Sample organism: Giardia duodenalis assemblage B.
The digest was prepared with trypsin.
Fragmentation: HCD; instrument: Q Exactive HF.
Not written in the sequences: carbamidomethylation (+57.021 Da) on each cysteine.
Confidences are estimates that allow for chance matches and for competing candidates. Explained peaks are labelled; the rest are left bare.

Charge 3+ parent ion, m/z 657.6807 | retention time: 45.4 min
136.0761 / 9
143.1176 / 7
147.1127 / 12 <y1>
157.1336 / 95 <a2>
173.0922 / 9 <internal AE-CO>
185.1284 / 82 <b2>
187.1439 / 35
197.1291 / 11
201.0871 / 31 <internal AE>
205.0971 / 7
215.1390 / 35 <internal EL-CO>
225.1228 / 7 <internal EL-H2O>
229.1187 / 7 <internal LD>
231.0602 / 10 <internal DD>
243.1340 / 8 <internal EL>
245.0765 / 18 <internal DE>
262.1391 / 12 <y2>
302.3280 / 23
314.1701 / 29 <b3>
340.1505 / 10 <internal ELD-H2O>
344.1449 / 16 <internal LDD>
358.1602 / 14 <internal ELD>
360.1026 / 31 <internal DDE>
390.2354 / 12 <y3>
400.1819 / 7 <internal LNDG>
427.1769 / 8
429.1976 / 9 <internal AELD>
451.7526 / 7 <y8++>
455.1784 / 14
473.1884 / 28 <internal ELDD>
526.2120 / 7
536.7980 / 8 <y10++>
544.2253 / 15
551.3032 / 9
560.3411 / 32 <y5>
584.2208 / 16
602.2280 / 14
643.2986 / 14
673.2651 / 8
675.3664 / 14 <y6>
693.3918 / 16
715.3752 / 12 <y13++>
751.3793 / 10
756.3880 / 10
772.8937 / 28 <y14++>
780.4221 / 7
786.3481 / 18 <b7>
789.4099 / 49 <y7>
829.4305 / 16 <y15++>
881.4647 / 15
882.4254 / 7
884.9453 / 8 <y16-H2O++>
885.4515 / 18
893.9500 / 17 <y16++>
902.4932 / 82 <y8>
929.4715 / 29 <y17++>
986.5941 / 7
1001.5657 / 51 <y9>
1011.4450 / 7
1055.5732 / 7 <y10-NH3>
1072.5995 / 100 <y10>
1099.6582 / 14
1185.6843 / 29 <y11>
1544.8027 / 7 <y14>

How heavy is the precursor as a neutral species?
1970.020 Da, calculated as (m/z − 1.00728) × 3.

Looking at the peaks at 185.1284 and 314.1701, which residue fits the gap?
Observed difference: 129.0417. Matching residue: glutamate (E). Residue mass: 129.0426.

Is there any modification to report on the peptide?
None to report.

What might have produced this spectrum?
{"IAELDDEIAVLNDGLKDK": "99%"}

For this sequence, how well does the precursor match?
By calculation the m/z is 657.6809, which means an error of -0.3 ppm.

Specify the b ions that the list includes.
b2, b3 and b7.